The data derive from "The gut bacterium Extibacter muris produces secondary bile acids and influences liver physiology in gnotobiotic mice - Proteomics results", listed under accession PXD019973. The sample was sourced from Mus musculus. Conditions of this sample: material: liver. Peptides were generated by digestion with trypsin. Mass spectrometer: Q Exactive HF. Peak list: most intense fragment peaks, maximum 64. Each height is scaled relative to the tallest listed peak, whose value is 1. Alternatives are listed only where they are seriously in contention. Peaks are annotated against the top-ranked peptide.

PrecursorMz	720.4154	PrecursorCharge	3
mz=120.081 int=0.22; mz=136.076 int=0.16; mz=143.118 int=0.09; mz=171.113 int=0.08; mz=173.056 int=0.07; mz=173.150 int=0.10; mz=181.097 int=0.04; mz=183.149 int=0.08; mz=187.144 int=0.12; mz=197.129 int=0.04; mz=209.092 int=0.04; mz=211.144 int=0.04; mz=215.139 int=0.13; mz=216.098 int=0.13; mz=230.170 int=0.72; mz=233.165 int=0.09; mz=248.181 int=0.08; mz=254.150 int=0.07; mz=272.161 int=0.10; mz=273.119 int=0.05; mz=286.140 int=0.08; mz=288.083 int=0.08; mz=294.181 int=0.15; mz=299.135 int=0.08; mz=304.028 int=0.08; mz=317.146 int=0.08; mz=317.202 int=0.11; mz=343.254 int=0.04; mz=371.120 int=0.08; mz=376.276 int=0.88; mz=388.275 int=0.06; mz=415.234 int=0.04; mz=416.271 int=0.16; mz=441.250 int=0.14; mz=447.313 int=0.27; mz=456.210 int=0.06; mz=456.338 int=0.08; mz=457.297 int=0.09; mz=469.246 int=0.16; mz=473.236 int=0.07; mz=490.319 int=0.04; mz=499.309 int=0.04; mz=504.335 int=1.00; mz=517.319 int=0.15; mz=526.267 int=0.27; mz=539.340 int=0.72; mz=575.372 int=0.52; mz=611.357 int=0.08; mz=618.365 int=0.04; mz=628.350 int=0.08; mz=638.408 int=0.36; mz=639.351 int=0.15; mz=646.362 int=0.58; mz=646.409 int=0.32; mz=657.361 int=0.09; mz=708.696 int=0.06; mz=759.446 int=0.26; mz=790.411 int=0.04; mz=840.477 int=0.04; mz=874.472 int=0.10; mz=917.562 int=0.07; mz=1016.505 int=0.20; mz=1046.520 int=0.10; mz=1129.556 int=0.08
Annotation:
* 120.081 = immonium F
* 209.092 = b2-H2O
* 230.170 = whole tag
* 254.150 = ITG-H2O internal
* 272.161 = ITG internal
* 273.119 = TGN internal
* 376.276 = y1
* 415.234 = PLFG internal
* 447.313 = y2
* 469.246 = b4-H2O
* 504.335 = y3
* 526.267 = b5-H2O
* 575.372 = y4
* 639.351 = b6-H2O
* 646.409 = y5
* 657.361 = b6
* 917.562 = y8
* 1016.505 = b10
ID: EPLFGISTGNIITGLAAGAK(+229.16) [probable, 90%]
Modifications: a TMT 6/10/11-plex tag on K20 | Chemical formula: C95[13C]4H164N23[15N]O29 | Mass error: +2.0 ppm | Observed mass: 2158.224 Da | Order not shown by the fragments: E1-I6, S7-N10, T13-L15